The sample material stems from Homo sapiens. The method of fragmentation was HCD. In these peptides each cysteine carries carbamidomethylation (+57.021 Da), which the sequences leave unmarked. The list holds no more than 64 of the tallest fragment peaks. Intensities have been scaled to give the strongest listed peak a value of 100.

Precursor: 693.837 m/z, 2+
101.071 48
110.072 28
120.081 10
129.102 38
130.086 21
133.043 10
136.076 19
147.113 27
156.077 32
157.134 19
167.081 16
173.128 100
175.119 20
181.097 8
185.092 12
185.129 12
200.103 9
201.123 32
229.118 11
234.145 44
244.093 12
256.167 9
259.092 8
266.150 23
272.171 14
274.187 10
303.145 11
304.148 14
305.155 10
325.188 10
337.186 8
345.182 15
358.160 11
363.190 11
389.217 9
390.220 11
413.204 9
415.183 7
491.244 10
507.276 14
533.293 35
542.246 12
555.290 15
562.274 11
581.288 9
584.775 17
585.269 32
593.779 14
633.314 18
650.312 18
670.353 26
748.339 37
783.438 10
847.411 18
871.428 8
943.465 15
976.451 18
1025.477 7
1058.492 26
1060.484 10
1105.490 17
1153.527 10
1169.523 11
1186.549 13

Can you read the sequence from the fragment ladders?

Precursor (2+) at m/z 693.837: neutral mass 1385.659 Da.

y ions: C-terminus first, starting mass water plus a proton (19.018):
y1 147.113: +128.095 = K
y2 234.145: +87.032 = S
y3 363.190: +129.045 = E
y5 533.293: +170.103 = maybe A + V, or G + L/I; order not shown
y6 670.353: +137.060 = H
y7 783.438: +113.085 = L/I
y8 943.465: +160.027 = C(+57.02)
y9 1058.492: +115.027 = D
y10 1186.549: +128.057 = Q
The last y ion falls 200.12 short of MH+, which corresponds to maybe L/I + S, or T + V; order not shown

Here is the b series, read from the N-terminus and starting from a proton (1.007):
b2 201.123: +200.116 = maybe L/I + S, or T + V; order not shown
b? 1153.527: +952.404 = a stretch that the mass alone does not identify
Delta mass, final b ion to full peptide (MH+ minus water): 215.13 = maybe K + S; order not shown

From these steps alone: {200.116}QDCLH{170.103}ESK. L is written for L/I.

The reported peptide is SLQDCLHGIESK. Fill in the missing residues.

200.116 Da is SL, whose residues add up to 200.116.
170.103 Da is GI, whose residues add up to 170.106.
Whole peptide: calculated 1385.661 Da, measured 1385.659.

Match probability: 99%
Peak assignments:
Imm-Q: 101.071
Imm-H: 110.072
y1-H2O: 129.102
y1-NH3: 130.086
Imm-C(cam): 133.043
y1: 147.113
a2: 173.128
b2: 201.123
y2: 234.145
internal-QD: 244.093
y3: 363.190
y5: 533.293
y10-H2O²⁺: 584.775
y10-NH3²⁺: 585.269
y10²⁺: 593.779
y6: 670.353
y7: 783.438
y8: 943.465
y9: 1058.492
b10: 1153.527
y10-NH3: 1169.523
y10: 1186.549